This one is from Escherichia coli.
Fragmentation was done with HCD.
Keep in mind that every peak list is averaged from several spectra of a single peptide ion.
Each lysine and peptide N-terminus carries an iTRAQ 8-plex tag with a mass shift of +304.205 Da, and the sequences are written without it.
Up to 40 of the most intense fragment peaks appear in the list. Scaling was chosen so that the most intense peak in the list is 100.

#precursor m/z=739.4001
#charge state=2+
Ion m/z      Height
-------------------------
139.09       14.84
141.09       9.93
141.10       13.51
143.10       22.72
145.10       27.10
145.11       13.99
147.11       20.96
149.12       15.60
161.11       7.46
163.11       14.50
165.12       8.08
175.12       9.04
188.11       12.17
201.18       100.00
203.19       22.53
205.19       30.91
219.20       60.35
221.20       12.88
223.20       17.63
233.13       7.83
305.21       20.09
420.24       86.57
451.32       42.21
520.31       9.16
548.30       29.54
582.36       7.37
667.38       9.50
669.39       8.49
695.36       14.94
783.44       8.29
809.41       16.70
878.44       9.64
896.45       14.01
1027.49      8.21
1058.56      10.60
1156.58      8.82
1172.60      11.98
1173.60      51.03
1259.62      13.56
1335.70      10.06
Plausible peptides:
  DQFNSMK (99%)
PTMs: only the fixed ones; Calculated mass: 1476.7856 Da; Matched intensity: 35%; Cleavages seen: 6 of 6; Source protein: Cytochrome bd-I ubiquinol oxidase subunit 1 (cydA, P0ABJ9)
Peak labels: 305.21 = whole tag; 420.24 = b1; 451.32 = y1; 520.31 = a2; 548.30 = b2; 582.36 = y2; 667.38 = a3; 669.39 = y3; 695.36 = b3; 783.44 = y4; 809.41 = b4; 878.44 = b5-H2O; 896.45 = b5; 1027.49 = b6; 1058.56 = y6